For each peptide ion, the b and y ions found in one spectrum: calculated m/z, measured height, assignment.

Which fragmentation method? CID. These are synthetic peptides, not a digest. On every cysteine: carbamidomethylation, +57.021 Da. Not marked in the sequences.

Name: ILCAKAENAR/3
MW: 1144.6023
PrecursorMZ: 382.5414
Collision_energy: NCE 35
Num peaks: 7
227.18 150 b2
344.69 40 y6(2+)
360.20 10 y3
387.21 10 b3
460.22 999 y8(2+)
516.77 450 y9(2+)
560.28 40 y5

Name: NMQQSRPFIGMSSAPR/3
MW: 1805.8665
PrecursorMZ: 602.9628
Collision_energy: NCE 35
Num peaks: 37
175.12 20 y1
246.09 80 b2
272.17 40 y2
324.66 20 y6(2+)
343.21 100 y3
373.17 120 b6(2+)
374.15 110 b3
409.71 30 y8(2+)
421.70 20 b7(2+)
430.24 180 y4
483.25 30 y9(2+)
495.23 110 b8(2+)
502.21 80 b4
517.27 310 y5
531.77 220 y10(2+)
551.78 440 b9(2+)
580.29 280 b10(2+)
589.24 50 b5
609.82 100 y11(2+)
645.81 250 b11(2+)
648.31 200 y6
653.34 340 y12(2+)
689.32 200 b12(2+)
705.33 390 y7
717.37 579 y13(2+)
732.84 120 b13(2+)
745.34 130 b6
768.36 50 b14(2+)
781.40 999 y14(2+)
816.88 40 b15(2+)
818.42 100 y8
842.39 10 b7
846.92 20 y15(2+)
965.49 10 y9
989.46 30 b8
1062.54 80 y10
1159.57 30 b10

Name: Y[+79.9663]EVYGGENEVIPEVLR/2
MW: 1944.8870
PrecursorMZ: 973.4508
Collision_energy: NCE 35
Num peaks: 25
373.08 30 b2
387.27 30 y3
472.15 30 b3
613.37 999 y5
635.21 20 b4
692.23 10 b5
726.45 270 y6
737.88 50 y13(2+)
749.25 20 b6
787.41 40 y14(2+)
825.52 50 y7
878.30 30 b7
954.56 30 y8
992.34 10 b8
1068.60 50 y9
1121.38 40 b9
1197.65 20 y10
1220.45 180 b10
1254.67 40 y11
1311.69 130 y12
1333.53 609 b11
1474.75 50 y13
1559.63 10 b13
1658.70 20 b14
1771.78 20 b15

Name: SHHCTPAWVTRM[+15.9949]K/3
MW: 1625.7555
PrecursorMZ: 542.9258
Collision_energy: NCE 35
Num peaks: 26
225.10 190 b2
225.63 30 y3(2+)
276.15 10 y4(2+)
312.12 20 b5(2+)
325.69 20 y5(2+)
362.16 30 b3
396.17 50 b7(2+)
418.73 50 y6(2+)
450.25 40 y3
454.24 10 y7(2+)
489.21 120 b8(2+)
502.77 50 y8(2+)
522.19 450 b4
551.30 50 y4
553.29 20 y9(2+)
623.24 20 b5
633.31 210 y10(2+)
650.37 60 y5
667.31 20 b11(2+)
701.84 999 y11(2+)
740.83 30 b12(2+)
770.37 20 y12(2+)
791.33 30 b7
836.44 40 y6
977.40 20 b8
1004.53 20 y8

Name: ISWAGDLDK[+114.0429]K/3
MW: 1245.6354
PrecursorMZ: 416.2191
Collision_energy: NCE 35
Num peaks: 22
147.11 20 y1
195.13 80 y2(2+)
201.12 240 b2
252.64 20 y3(2+)
309.18 130 y4(2+)
366.70 30 y5(2+)
387.20 40 b3
389.25 120 y2
395.21 160 y6(2+)
430.73 130 y7(2+)
458.24 50 b4
504.28 220 y3
515.26 140 b5
523.77 999 y8(2+)
550.77 20 b9(2+)
567.28 709 y9(2+)
617.36 40 y4
630.29 120 b6
732.39 10 y5
789.41 60 y6
858.40 30 b8
860.45 30 y7

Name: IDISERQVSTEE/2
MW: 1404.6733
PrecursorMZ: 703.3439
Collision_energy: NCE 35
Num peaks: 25
229.12 10 b2
277.10 90 y2
342.20 20 b3
378.15 70 y3
429.23 100 b4
465.18 300 y4
471.26 20 b8(2+)
514.77 20 b9(2+)
558.28 30 b5
564.25 120 y5
565.30 100 b10(2+)
589.29 140 y10(2+)
629.82 430 b11(2+)
646.80 50 y11(2+)
692.31 20 y6
714.38 50 b6
842.44 120 b7
848.41 70 y7
941.51 999 b8
977.45 40 y8
1028.54 250 b9
1064.49 110 y9
1129.58 220 b10
1177.57 30 y10
1258.63 70 b11

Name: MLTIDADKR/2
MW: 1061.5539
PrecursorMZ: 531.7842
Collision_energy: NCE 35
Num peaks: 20
175.12 120 y1
245.13 150 b2
302.66 40 y5(2+)
303.21 999 y2
346.18 170 b3
359.20 40 y6(2+)
409.72 949 y7(2+)
418.24 100 y3
444.73 10 b8(2+)
459.26 30 b4
466.26 230 y8(2+)
489.28 210 y4
574.29 90 b5
604.30 509 y5
645.33 30 b6
717.39 390 y6
760.35 420 b7
818.44 759 y7
888.45 20 b8
931.52 50 y8

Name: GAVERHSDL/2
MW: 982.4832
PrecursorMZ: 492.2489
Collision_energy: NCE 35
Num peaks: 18
228.13 30 b3
247.13 30 y2
325.67 50 b6(2+)
334.16 50 y3
357.18 20 b4
369.19 240 b7(2+)
378.69 50 y6(2+)
426.70 999 b8(2+)
428.22 280 y7(2+)
463.74 50 y8(2+)
471.22 140 y4
513.28 60 b5
627.32 130 y5
650.34 190 b6
737.37 50 b7
756.36 140 y6
852.40 10 b8
855.43 50 y7

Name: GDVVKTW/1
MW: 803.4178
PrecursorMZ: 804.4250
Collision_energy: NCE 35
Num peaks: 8
272.12 270 b3
306.14 40 y2
371.19 539 b4
434.24 260 y3
499.29 220 b5
533.31 100 y4
600.34 999 b6
632.38 220 y5

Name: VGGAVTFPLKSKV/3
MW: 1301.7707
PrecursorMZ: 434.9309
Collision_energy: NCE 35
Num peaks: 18
157.10 90 b2
214.12 30 b3
285.16 80 b4
336.23 60 y6(2+)
384.22 50 b5
409.76 70 y7(2+)
460.28 250 y8(2+)
485.27 10 b6
509.82 340 y9(2+)
529.31 30 b11(2+)
545.34 130 y10(2+)
573.85 799 y11(2+)
574.39 649 y5
593.35 170 b12(2+)
602.36 999 y12(2+)
632.34 20 b7
671.45 70 y6
818.51 10 y7

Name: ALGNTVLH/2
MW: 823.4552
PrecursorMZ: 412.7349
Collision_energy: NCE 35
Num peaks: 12
156.08 20 y1
185.13 300 b2
242.15 30 b3
269.16 30 y2
356.19 40 b4
368.23 60 y3
377.22 100 y7(2+)
457.24 10 b5
469.28 60 y4
556.31 10 b6
583.32 50 y5
640.34 999 y6